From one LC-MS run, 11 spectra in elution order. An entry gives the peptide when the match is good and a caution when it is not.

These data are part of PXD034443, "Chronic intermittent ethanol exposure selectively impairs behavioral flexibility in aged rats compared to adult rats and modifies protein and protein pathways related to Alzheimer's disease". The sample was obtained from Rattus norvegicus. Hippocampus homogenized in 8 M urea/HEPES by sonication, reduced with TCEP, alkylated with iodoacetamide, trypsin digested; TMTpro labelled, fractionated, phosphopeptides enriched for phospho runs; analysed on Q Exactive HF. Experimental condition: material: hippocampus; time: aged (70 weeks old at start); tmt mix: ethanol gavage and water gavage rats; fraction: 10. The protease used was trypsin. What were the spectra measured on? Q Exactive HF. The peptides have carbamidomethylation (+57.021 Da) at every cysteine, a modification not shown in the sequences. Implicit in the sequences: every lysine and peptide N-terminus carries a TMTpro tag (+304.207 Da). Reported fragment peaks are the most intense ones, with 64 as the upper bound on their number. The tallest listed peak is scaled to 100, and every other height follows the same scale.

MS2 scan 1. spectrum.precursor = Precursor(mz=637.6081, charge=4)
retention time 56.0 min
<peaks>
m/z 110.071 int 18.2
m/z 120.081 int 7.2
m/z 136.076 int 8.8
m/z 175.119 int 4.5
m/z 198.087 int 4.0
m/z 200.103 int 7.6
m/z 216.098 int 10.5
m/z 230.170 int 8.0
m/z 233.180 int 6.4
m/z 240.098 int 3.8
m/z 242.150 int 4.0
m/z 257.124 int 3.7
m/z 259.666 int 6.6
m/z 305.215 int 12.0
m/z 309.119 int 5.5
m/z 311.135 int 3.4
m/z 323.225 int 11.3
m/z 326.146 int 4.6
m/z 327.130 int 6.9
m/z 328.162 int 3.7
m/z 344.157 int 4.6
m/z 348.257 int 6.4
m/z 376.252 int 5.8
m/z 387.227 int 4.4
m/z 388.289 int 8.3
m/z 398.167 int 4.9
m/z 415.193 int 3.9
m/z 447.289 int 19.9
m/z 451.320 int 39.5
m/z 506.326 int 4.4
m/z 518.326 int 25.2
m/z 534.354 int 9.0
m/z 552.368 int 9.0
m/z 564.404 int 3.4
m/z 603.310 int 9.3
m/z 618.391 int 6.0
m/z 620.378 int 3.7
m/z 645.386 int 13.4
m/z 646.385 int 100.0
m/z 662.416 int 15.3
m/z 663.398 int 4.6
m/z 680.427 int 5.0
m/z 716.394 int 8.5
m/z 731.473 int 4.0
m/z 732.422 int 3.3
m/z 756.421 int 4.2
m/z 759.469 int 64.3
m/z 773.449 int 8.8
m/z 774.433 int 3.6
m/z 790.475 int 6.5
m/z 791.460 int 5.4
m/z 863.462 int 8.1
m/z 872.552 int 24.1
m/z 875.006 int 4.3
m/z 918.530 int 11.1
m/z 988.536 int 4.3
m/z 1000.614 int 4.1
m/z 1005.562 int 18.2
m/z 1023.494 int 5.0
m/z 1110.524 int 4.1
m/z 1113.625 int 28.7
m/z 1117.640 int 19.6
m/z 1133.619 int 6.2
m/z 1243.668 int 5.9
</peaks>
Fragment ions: none
Proposed sequence: no confident match

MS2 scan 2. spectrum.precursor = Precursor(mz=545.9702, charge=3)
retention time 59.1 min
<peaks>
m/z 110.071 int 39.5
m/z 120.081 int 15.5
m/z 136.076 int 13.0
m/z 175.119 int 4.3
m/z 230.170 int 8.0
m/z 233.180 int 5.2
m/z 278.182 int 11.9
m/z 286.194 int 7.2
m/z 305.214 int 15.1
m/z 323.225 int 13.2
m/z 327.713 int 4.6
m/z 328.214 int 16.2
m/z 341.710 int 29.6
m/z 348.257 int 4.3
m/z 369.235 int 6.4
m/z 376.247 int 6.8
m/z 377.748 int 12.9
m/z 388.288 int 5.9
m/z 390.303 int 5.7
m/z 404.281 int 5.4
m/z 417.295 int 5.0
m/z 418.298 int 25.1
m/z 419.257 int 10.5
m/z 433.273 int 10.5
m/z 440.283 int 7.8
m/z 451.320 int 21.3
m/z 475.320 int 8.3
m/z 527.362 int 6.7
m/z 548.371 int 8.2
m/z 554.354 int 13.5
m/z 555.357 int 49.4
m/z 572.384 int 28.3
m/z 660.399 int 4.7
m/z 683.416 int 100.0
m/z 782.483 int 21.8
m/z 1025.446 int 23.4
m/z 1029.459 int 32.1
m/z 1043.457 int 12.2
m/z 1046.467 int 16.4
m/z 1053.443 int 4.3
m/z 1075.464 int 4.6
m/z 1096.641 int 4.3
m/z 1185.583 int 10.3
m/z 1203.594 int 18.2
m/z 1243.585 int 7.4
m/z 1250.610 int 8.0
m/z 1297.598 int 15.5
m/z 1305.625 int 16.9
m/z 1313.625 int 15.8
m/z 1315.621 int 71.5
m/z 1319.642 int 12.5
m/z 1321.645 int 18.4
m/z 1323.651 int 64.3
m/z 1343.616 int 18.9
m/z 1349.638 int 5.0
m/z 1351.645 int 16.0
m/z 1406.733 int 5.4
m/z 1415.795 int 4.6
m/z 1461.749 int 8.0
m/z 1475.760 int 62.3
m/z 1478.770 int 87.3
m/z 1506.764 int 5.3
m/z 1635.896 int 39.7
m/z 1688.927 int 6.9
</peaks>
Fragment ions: none
Proposed sequence: unidentified

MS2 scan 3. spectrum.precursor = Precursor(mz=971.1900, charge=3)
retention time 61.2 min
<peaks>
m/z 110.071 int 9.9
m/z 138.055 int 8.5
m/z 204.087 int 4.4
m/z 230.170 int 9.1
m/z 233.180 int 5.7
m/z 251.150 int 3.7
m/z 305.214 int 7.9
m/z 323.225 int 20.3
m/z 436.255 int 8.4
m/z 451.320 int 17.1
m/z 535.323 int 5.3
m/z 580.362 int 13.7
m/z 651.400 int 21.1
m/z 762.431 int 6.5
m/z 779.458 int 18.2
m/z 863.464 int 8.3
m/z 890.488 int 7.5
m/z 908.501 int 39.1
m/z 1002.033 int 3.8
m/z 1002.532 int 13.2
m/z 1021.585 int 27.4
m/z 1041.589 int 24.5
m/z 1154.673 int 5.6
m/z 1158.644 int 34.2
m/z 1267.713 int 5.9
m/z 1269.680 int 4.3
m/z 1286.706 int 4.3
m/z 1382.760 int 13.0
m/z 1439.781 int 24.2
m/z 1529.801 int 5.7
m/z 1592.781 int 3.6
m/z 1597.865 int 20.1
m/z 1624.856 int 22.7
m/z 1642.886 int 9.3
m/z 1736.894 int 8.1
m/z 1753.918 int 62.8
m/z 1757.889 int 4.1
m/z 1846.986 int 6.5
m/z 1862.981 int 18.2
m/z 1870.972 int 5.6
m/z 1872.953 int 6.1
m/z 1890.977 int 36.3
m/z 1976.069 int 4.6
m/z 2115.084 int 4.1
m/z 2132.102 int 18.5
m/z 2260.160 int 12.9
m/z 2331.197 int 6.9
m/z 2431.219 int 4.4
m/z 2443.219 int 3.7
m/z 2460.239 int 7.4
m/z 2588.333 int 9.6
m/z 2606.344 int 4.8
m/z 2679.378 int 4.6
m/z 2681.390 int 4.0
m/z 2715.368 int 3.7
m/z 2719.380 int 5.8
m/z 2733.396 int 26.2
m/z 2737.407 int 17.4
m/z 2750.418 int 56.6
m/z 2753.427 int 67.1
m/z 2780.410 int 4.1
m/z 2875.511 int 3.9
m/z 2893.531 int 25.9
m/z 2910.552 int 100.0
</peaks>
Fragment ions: 451.320 is y1, 580.362 is y2, 651.400 is y3, 779.458 is y5, 1890.977 is y15, 1002.532 is y16++, 908.501 is b4, 1021.585 is b5, 762.431 is y5-NH3, 1872.953 is y15-H2O, 890.488 is b4-H2O, 2115.084 is b15-H2O, 2443.219 is b19-H2O, 110.071 is immonium H, 305.214 is whole tag
Proposed sequence: FRYHLGNDIILFTTDGAAEK + a sodium ion in place of a proton (+21.982 Da) (site open) - 40% or none of these - 60%

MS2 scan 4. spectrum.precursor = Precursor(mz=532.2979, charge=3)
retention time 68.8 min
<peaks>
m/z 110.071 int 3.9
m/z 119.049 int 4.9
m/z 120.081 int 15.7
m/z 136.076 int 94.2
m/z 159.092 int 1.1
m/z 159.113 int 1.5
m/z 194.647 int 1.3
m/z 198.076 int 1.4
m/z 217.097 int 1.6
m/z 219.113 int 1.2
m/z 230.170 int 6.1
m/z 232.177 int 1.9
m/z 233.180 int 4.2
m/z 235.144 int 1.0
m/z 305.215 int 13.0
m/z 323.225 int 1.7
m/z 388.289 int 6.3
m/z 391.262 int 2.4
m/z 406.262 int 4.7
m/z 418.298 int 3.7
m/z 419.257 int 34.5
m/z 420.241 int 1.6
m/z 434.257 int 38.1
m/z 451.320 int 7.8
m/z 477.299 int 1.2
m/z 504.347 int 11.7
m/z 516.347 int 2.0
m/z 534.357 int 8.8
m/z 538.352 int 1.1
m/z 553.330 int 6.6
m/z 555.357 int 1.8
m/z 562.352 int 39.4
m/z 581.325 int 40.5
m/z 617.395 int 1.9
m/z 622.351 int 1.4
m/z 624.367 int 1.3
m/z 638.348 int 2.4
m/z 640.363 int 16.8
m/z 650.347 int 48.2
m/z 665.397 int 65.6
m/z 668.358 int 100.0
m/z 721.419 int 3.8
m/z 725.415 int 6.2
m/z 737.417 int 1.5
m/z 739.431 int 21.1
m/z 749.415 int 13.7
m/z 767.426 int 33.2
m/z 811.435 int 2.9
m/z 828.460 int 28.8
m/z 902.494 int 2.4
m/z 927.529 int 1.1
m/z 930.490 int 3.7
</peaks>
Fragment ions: 451.320 is y1, 534.357 is y2, 665.397 is y3, 828.460 is y4, 927.529 is y5, 434.257 is b1, 581.325 is b2, 668.358 is b3, 767.426 is b4, 930.490 is b5, 516.347 is y2-H2O, 811.435 is y4-NH3, 650.347 is b3-H2O, 749.415 is b4-H2O, 406.262 is a1, 553.330 is a2, 640.363 is a3, 739.431 is a4, 902.494 is a5, 120.081 is immonium F, 136.076 is immonium Y, 305.215 is whole tag
Proposed sequence: EFSVYMT[-18.0106]K - 90%

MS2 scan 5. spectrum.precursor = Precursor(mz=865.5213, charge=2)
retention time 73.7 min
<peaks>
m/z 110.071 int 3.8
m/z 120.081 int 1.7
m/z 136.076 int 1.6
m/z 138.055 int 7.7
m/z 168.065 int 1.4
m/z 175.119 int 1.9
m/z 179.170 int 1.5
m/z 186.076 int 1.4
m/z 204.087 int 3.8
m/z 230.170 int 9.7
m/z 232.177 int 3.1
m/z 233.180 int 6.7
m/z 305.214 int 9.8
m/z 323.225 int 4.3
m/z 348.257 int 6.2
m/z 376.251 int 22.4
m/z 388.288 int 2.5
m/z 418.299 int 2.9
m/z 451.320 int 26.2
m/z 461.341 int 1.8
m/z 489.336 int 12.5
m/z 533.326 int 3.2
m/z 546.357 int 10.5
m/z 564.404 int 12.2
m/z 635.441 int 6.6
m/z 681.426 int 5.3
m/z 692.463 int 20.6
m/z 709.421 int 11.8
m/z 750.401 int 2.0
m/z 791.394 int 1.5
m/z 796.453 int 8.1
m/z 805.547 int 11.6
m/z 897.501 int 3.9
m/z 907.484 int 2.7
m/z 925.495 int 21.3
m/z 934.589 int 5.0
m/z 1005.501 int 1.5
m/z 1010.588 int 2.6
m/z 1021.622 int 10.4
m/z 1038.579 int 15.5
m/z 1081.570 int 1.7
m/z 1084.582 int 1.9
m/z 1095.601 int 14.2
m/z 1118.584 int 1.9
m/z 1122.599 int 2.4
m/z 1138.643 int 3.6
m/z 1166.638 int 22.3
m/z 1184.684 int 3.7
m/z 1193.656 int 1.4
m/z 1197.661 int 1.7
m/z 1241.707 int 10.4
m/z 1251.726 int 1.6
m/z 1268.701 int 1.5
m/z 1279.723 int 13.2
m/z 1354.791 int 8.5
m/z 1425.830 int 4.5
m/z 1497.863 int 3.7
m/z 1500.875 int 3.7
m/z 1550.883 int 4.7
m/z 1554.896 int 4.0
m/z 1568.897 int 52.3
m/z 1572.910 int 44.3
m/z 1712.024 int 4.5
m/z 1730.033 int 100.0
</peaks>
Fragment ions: 451.320 is y1, 564.404 is y2, 635.441 is y3, 692.463 is y4, 805.547 is y5, 934.589 is y6, 1021.622 is y7, 1184.684 is y8, 1241.707 is y9, 1354.791 is y10, 376.251 is b1, 489.336 is b2, 546.357 is b3, 709.421 is b4, 796.453 is b5, 925.495 is b6, 1038.579 is b7, 1095.601 is b8, 1166.638 is b9, 1279.723 is b10, 907.484 is b6-H2O, 348.257 is a1, 461.341 is a2, 681.426 is a4, 897.501 is a6, 1010.588 is a7, 1138.643 is a9, 1251.726 is a10, 1730.033 is p, 136.076 is immonium Y, 305.214 is whole tag
Proposed sequence: ALGYSELGAIK - 99%

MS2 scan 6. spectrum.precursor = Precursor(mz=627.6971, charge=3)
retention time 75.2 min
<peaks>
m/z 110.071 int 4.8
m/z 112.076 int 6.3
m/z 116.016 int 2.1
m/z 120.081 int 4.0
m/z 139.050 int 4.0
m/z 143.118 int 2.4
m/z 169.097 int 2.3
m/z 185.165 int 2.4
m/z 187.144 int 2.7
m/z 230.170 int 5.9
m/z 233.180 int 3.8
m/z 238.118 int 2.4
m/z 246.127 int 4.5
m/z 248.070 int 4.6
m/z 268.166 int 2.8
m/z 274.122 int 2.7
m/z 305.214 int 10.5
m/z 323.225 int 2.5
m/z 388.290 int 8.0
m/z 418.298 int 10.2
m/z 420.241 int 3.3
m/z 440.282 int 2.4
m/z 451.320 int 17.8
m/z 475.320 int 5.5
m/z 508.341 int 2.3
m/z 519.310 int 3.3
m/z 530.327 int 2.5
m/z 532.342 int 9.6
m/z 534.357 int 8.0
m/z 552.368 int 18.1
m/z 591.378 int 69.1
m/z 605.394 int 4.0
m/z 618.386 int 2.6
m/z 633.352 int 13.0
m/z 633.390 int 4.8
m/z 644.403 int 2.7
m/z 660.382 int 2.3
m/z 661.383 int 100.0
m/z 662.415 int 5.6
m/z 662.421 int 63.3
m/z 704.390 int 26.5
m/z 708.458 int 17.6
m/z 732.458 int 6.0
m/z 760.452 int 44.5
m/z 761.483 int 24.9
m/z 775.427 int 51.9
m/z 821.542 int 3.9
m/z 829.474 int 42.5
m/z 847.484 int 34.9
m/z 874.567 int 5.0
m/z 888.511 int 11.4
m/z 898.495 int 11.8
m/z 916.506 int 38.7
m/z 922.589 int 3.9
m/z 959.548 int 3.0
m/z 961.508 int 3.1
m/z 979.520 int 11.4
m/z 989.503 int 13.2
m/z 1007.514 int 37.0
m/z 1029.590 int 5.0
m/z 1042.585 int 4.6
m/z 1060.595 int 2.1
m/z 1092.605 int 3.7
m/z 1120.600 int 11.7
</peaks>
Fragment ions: 451.320 is y1, 534.357 is y2, 591.378 is y3, 662.415 is y4, 761.483 is y5, 874.567 is y6, 418.298 is b1, 475.320 is b2, 532.342 is b3, 661.383 is b4, 760.452 is b5, 847.484 is b6, 1007.514 is b7, 1120.600 is b8, 644.403 is y4-H2O, 829.474 is b6-H2O, 989.503 is b7-H2O, 633.390 is a4, 732.458 is a5, 979.520 is a7, 1092.605 is a8, 246.127 is internal CL-CO, 248.070 is internal SC, 274.122 is internal CL, 305.214 is whole tag
Proposed sequence: LGGEVSCLVAGT[-18.0106]K - 75% or none of these - 25%

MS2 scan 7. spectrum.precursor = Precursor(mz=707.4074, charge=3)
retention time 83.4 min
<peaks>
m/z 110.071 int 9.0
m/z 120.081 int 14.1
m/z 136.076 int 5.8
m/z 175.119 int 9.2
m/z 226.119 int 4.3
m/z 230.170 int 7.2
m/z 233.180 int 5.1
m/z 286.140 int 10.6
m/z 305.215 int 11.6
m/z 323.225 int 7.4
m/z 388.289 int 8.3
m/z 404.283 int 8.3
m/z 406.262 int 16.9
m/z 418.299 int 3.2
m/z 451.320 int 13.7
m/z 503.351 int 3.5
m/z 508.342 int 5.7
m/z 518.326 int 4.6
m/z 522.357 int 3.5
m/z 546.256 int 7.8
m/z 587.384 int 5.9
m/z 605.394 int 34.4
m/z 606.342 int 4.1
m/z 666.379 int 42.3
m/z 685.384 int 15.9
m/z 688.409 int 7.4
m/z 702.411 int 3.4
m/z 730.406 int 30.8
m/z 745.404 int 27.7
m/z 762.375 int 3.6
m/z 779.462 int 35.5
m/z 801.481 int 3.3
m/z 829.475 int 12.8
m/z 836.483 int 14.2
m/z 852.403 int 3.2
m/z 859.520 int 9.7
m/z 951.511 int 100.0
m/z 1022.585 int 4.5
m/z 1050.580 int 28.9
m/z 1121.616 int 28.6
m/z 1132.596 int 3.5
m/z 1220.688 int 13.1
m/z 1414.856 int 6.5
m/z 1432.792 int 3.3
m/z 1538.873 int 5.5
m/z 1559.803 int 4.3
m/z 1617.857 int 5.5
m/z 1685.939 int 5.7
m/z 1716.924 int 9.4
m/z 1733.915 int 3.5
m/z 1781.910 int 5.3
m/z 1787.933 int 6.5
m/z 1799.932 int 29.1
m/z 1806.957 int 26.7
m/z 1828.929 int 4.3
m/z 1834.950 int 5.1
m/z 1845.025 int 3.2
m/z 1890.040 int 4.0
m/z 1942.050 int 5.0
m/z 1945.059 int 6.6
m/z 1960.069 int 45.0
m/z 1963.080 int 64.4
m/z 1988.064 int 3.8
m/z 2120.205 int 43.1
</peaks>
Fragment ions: 175.119 is y1, 745.404 is y5, 1617.857 is y10, 1716.924 is y11, 404.283 is b1, 503.351 is b2, 688.409 is b7++, 1538.873 is b8, 1685.939 is b9, 2120.205 is p, 120.081 is immonium F, 136.076 is immonium Y, 305.215 is whole tag
Proposed sequence: VVLDDKD[-18.0106]YFLFR - 15% or VVLD[-18.0106]DKDYFLFR - 10% or VVLDD[-18.0106]KDYFLFR - 10% or none of these - 65%

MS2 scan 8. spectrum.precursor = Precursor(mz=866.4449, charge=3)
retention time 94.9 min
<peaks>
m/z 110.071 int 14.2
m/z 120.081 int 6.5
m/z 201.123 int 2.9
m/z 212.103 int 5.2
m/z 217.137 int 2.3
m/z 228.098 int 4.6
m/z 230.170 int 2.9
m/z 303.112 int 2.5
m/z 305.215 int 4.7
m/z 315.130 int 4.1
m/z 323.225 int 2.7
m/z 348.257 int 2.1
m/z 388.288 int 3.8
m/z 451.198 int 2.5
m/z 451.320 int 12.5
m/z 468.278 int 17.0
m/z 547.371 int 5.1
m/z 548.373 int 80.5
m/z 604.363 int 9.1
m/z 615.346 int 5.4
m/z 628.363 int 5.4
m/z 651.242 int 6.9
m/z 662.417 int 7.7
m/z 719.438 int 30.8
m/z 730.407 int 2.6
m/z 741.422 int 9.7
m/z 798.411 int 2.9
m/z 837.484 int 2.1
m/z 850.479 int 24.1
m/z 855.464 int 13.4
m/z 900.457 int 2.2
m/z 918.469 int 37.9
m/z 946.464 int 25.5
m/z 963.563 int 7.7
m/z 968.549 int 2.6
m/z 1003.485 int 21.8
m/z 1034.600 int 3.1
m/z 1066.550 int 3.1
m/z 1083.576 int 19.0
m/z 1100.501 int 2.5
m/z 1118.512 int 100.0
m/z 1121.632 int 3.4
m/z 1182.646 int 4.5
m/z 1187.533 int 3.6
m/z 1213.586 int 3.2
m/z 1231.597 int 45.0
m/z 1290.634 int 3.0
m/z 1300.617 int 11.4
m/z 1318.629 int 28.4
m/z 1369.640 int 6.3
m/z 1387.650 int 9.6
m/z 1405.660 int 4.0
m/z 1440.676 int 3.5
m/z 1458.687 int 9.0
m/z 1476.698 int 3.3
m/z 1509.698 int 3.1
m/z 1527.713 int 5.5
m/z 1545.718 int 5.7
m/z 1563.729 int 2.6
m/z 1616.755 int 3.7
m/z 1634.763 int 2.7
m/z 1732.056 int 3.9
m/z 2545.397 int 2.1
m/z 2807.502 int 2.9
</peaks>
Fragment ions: 451.320 is y1, 548.373 is y2, 662.417 is y3, 719.438 is y4, 850.479 is y5, 963.563 is y6, 1034.600 is y7, 1121.632 is y8, 468.278 is b1, 615.346 is b2, 946.464 is b5, 1003.485 is b6, 1118.512 is b7, 1231.597 is b8, 1318.629 is b9, 1405.660 is b10, 1476.698 is b11, 1563.729 is b12, 1634.763 is b13, 1100.501 is b7-H2O, 1213.586 is b8-H2O, 1300.617 is b9-H2O, 1387.650 is b10-H2O, 1458.687 is b11-H2O, 1545.718 is b12-H2O, 1616.755 is b13-H2O, 918.469 is a5, 1290.634 is a9, 201.123 is internal LS, 212.103 is internal NP, 303.112 is internal MGN, 120.081 is immonium F, 305.215 is whole tag
Proposed sequence: YFDS[-18.0106]FGDLSSASAIMGNPK - 55% or YFD[-18.0106]SFGDLSSASAIMGNPK - 30%

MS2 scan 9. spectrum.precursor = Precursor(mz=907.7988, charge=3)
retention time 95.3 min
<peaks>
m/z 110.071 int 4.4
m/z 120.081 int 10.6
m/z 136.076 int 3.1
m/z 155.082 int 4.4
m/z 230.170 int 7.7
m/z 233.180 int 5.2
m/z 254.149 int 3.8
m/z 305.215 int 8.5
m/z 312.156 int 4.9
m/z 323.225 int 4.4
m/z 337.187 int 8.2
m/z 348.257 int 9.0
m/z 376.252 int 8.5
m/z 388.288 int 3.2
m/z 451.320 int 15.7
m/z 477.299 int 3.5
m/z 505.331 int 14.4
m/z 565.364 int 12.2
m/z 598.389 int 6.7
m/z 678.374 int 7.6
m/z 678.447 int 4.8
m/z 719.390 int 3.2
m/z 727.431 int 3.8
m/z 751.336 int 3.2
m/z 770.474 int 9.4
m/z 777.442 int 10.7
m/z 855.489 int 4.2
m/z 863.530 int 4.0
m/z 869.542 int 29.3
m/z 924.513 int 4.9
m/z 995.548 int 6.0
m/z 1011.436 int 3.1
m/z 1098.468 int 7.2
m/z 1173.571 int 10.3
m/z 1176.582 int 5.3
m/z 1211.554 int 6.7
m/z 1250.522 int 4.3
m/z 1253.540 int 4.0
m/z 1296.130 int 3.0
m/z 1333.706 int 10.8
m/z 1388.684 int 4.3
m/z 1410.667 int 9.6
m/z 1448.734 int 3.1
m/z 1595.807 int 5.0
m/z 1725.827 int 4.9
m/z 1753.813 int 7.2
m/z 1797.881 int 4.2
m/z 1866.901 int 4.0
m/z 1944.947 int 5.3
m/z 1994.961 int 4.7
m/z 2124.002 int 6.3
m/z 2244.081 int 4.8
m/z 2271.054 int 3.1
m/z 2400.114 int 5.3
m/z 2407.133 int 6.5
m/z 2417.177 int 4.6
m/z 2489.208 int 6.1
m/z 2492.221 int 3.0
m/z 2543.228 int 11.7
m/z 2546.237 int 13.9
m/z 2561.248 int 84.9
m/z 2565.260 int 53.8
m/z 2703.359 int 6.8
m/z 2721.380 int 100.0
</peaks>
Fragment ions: 451.320 is y1, 598.389 is y2, 727.431 is y3, 855.489 is y4, 1448.734 is y9, 1595.807 is y10, 1797.881 is y12, 1944.947 is y13, 1173.571 is y17++, 376.252 is b1, 477.299 is b2, 678.374 is b4, 777.442 is b5, 924.513 is b6, 995.548 is b7, 1410.667 is b10, 1753.813 is b13, 1866.901 is b14, 1994.961 is b15, 2124.002 is b16, 2271.054 is b17, 348.257 is a1, 1725.827 is a13, 2721.380 is p, 120.081 is immonium F, 305.215 is whole tag
Proposed sequence: ATSNVFAMFDQSQIQEFK and a sodium ion in place of a proton (+21.982 Da), position not fixed by the fragments - 90%

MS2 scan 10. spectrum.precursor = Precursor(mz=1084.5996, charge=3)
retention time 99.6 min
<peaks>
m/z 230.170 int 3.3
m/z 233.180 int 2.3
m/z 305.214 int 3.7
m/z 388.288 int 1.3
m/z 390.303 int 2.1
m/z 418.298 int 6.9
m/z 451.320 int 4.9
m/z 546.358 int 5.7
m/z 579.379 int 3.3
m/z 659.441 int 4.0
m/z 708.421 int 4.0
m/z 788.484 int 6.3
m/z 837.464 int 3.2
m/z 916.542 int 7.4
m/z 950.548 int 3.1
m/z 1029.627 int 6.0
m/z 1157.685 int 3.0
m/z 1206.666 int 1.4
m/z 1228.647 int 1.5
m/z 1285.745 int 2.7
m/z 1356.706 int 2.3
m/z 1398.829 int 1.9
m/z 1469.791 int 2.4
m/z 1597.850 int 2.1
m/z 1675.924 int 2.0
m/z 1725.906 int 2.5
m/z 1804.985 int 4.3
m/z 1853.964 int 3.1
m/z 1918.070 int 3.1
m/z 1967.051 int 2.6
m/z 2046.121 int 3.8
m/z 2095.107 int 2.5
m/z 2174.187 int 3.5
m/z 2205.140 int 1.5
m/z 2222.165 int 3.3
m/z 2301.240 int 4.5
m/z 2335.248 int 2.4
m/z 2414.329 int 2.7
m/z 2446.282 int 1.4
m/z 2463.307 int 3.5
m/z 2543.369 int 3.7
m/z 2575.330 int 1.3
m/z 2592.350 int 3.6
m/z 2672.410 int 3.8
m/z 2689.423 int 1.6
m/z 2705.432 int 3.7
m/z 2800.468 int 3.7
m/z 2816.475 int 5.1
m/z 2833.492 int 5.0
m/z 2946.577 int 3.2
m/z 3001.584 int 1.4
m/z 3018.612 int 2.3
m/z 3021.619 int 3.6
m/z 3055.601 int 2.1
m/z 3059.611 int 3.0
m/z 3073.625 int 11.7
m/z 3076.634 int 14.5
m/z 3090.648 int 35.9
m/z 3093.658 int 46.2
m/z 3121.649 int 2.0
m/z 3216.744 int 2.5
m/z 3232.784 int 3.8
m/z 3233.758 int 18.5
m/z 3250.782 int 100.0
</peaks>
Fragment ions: none
Proposed sequence: no reliable match

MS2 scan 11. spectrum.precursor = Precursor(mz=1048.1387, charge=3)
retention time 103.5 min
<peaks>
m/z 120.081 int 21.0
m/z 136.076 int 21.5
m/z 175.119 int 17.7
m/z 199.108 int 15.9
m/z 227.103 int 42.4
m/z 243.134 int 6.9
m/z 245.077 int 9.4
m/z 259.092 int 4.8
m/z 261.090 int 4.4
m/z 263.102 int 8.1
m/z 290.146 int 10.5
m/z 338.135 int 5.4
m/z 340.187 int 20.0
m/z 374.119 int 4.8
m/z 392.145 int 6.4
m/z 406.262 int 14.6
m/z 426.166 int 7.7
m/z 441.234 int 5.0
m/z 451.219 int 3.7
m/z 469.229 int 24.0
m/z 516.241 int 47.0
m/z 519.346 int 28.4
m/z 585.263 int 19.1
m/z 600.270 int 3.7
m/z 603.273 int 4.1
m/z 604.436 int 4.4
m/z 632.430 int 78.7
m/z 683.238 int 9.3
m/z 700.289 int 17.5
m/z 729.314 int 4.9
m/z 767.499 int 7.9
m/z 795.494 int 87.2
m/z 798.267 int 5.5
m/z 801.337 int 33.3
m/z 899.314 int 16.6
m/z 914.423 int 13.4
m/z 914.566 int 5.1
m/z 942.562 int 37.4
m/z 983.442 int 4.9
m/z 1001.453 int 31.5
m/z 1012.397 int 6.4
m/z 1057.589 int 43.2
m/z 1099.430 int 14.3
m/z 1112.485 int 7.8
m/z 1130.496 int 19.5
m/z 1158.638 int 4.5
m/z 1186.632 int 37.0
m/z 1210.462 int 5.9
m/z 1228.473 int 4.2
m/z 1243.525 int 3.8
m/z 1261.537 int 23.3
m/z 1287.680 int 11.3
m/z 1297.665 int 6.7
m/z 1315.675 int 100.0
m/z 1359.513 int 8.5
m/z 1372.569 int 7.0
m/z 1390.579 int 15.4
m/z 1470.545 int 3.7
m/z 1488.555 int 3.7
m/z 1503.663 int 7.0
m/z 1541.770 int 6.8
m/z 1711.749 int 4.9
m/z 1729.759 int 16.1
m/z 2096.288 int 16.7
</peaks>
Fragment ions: 175.119 is y1, 290.146 is y2, 516.241 is y4, 683.238 is y5, 798.267 is y6, 899.314 is y7, 1012.397 is y8, 1099.430 is y9, 1228.473 is y10, 1359.513 is y11, 1488.555 is y12, 406.262 is b1, 519.346 is b2, 632.430 is b3, 795.494 is b4, 942.562 is b5, 1057.589 is b6, 1186.632 is b7, 1315.675 is b8, 1541.770 is b10, 585.263 is y5-H3PO4, 700.289 is y6-H3PO4, 914.423 is y8-H3PO4, 1001.453 is y9-H3PO4, 1130.496 is y10-H3PO4, 1210.462 is y10-H2O, 1261.537 is y11-H3PO4, 1390.579 is y12-H3PO4, 1470.545 is y12-H2O, 1503.663 is y13-H3PO4, 1729.759 is y15-H3PO4, 1297.665 is b8-H2O, 604.436 is a3, 767.499 is a4, 914.566 is a5, 1158.638 is a7, 1287.680 is a8, 199.108 is internal EP-CO, 227.103 is internal EP, 243.134 is internal EL, 245.077 is internal DE, 259.092 is internal EE, 261.090 is internal EM, 263.102 is internal FD, 340.187 is internal PEL, 374.119 is internal DEE, 392.145 is internal FDE, 426.166 is internal YFD, 469.229 is internal EPEL, 600.270 is internal PELEM, 729.314 is internal PELEME, 120.081 is immonium F, 136.076 is immonium Y
Proposed sequence: TILYFDEEPELEMESLTDS[+79.9663]PEDR - 99%